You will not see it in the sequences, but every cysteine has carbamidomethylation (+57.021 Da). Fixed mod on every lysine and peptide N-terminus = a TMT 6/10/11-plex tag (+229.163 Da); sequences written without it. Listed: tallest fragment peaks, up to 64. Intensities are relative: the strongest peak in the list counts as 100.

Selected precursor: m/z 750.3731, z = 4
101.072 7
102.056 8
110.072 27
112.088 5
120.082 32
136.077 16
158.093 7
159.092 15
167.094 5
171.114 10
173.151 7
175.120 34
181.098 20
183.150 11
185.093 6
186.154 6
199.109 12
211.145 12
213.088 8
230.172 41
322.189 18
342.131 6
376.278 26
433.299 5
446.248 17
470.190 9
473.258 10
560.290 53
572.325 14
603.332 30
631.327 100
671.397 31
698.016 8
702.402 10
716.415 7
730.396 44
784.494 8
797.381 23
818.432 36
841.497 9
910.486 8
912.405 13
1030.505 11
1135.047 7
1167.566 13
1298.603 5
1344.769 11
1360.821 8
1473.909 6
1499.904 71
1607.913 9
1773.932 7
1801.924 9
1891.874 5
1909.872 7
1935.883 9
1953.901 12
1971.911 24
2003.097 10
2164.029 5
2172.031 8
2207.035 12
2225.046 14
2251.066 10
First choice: TDNAVPTVPLLINGEWVDSSATEFR and a calcium ion in place of two protons (+37.947 Da), position not fixed by the fragments
Estimated confidence: toss-up
Peak annotations: 175.120 y1; 322.189 y2; 797.381 y7; 912.405 y8; 1971.911 y17; 2172.031 y19; 1135.047 y20^2; 446.248 b2; 560.290 b3; 631.327 b4; 730.396 b5; 1801.924 b15; 158.093 y1-NH3; 1953.901 y17-H2O; 2251.066 y20-H2O; 910.486 b7-H2O; 603.332 a4; 702.402 a5; 1773.932 a15; 171.114 internal AV; 181.098 internal PT-H2O; 183.150 internal PL-CO; 199.109 internal PT; 211.145 internal PL; 102.056 Imm-E; 112.088 Imm-R-NH3; 120.082 Imm-F; 159.092 Imm-W; 230.172 intact tag

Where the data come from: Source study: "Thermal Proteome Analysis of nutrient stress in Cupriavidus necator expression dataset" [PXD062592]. In terms of species, the sample is from Cupriavidus necator H16. The sample: strain: H16; material: cells. The peptides come from proteins digested with trypsin. Acquired on Q Exactive. Note that fragments of known charge are reported as if singly charged.